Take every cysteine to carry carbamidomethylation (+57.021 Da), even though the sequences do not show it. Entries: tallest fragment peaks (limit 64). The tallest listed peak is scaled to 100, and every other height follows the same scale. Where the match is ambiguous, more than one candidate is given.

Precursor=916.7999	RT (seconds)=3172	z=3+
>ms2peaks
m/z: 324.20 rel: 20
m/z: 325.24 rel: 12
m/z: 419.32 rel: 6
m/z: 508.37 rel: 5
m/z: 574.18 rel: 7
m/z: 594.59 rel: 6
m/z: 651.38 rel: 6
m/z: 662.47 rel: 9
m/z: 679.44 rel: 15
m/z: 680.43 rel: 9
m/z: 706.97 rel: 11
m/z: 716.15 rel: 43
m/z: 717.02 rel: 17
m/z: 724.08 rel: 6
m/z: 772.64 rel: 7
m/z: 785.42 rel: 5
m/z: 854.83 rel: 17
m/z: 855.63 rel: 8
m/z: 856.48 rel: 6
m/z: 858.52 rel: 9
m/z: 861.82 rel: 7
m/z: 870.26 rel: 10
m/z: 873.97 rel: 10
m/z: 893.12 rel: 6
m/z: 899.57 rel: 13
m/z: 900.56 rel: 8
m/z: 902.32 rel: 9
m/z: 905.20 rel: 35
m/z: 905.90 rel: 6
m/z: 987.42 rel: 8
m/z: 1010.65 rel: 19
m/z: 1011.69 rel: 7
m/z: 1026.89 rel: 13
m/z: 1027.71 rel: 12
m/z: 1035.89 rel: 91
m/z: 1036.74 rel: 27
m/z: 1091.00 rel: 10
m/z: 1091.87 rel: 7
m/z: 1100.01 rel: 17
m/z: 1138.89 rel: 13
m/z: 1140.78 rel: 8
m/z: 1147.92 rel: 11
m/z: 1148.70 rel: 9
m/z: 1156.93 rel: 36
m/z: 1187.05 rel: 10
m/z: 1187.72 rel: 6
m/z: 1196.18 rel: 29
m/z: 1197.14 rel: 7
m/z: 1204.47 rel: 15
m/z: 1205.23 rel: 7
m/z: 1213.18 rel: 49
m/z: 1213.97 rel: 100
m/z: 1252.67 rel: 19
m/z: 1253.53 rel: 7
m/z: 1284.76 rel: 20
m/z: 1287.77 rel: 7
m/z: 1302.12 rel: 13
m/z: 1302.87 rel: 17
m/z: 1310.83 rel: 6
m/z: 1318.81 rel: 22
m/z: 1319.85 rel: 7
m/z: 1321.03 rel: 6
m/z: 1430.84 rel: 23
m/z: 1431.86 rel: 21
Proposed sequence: WHLNQPGTGTLLPWHSYNTADLVK
Reliability: 0.90
Not ruled out: -
Monoisotopic mass: 2747.3820 Da; Error: -1.5 ppm; Intensity explained: 47%; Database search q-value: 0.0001; Order taken from the database: P6-L11, P13-H15, S16-V23
Peaks accounted for: y19(2+) at 1035.89 | y22(2+) at 1213.18 | y12(2+) at 716.15 | y21(2+) at 1156.93 | y12 at 1430.84 | b12 at 1318.81 | y12+i at 1431.86 | b2 at 324.20 | y9 at 1010.65 | y20(2+) at 1100.01 | y23(3+) at 854.83 | b5 at 679.44 | y22-H2O(2+) at 1204.47 | b23(2+) at 1302.12 | y12-H2O(2+) at 706.97 | y21-H2O(2+) at 1147.92 | b15(2+) at 870.26 | b5-NH3 at 662.47 | y9+i at 1011.69 | y13(2+) at 772.64 | b12+i at 1319.85 | b11-H2O at 1187.72 | b3-H2O at 419.32

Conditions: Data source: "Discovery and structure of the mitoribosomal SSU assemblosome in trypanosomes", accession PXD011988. Sample source (organism): Trypanosoma brucei brucei TREU927. The sample: strain: TREU927; material: affinity-purified mitoribosomal small subunit assembly intermediate. The protease here was trypsin. Instrument used: LTQ Orbitrap Elite. MS2 resolution: low (0.5 m/z tolerance).